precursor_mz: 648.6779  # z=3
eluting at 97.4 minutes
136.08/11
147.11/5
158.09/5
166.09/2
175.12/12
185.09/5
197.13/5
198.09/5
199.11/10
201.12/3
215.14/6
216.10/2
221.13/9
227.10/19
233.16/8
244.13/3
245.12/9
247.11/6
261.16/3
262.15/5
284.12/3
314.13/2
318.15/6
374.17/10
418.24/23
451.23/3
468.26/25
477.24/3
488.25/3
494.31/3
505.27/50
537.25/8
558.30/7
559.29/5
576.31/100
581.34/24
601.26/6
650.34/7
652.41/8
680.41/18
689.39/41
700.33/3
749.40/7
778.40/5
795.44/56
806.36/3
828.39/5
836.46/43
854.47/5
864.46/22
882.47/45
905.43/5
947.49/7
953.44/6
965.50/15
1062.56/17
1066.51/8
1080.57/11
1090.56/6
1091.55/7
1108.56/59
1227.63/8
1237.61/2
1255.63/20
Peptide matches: {"RPVDLVDSPEFIASGVSR": "99%"}
PTMs: none
Formula: C85H138N24O28
Calculated mass: 1943.0112 Da
Share of listed intensity explained: 86%
Source protein: non-specific serine/threonine protein kinase (MEDL_3697, A0A8S3Q152)
Residues: 154-171
Taxon: Mytilus edulis
Observed mass: 1943.012 Da
Order not fixed by the main ion series: R1-D4, G15-V16
Peak annotations:
175.12,y1
262.15,y2
418.24,y4
505.27,y5
576.31,y6
689.39,y7
836.46,y8
965.50,y9
1062.56,y10
468.26,b4
581.34,b5
680.41,b6
795.44,b7
882.47,b8
1108.56,b10
1255.63,b11
158.09,y1-NH3
245.12,y2-NH3
558.30,y6-H2O
947.49,y9-H2O
451.23,b4-NH3
778.40,b7-NH3
864.46,b8-H2O
1090.56,b10-H2O
1237.61,b11-H2O
652.41,a6
854.47,a8
1080.57,a10
1227.63,a11
185.09,SP internal
197.13,PV internal
198.09,ASG-H2O internal
199.11,PE-CO internal
216.10,ASG internal
227.10,PE internal
233.16,FI-CO internal
244.13,SGV internal
261.16,FI internal
314.13,SPE internal
374.17,PEF internal
1091.55,b10-H2O iso1

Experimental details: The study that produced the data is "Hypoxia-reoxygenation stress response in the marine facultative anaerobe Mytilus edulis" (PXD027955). The biological source of the sample is Mytilus edulis. The sample: material: digestive gland mitochondria; extract: phosphoprotein enrichment; treatment: normoxic control. The protein sample was treated with trypsin for digestion. The data come from Q Exactive.